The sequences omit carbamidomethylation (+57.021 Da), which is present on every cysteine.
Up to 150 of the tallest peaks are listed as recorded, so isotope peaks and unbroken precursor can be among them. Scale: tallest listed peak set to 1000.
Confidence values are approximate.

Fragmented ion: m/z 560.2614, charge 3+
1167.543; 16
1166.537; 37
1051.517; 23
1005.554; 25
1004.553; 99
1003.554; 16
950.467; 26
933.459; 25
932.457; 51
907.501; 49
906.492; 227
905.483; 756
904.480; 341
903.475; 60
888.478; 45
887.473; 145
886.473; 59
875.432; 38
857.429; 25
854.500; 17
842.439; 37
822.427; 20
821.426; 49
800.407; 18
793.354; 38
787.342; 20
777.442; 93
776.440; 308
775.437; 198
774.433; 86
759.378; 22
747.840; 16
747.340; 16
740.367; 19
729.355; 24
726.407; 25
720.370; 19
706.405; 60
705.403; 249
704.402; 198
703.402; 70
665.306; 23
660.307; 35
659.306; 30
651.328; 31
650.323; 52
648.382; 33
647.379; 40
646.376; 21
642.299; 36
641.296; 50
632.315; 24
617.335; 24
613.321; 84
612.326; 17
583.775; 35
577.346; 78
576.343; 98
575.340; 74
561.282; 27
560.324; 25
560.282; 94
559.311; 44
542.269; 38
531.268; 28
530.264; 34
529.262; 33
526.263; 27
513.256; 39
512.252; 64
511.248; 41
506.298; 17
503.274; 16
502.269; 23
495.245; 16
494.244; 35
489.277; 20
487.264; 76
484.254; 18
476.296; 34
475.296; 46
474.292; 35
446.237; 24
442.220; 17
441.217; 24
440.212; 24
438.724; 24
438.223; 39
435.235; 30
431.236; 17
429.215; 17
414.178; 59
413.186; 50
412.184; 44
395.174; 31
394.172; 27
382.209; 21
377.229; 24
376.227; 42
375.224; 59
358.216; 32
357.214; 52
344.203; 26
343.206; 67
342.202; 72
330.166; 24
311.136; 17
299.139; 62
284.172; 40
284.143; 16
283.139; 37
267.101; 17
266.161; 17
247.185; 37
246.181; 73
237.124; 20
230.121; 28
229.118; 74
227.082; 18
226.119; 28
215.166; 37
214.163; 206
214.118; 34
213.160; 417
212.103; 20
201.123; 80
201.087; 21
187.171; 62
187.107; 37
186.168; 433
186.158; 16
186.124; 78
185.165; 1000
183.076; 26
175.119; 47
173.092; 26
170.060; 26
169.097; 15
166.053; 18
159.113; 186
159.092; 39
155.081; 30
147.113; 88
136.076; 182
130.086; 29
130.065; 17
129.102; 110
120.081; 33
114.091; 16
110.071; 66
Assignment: SVYYDTEGFQEGRK (very likely)
Molecular formula: C74H107N19O26
Cleavages seen: 9 of 13
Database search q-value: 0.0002
Measured neutral mass: 1677.762 Da
Termini: one end was not made by the enzyme
Matched peaks:
y1	147.11
y4	489.28
y5	617.34
y7	821.43
y8	950.47
y9	1051.52
y9^2	526.26
y10	1166.54
y10^2	583.78
y11^2	665.31
b2	187.11
y1-H2O	129.10
y1-NH3	130.09
y8-H2O	932.46
b2-H2O	169.10
a2	159.11
imm F	120.08
imm Y	136.08
y7 iso1	822.43
y8-H2O iso1	933.46
y10 iso1	1167.54

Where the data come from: Proteins were proteolysed with trypsin. Setup: Orbitrap Exploris 480, HCD.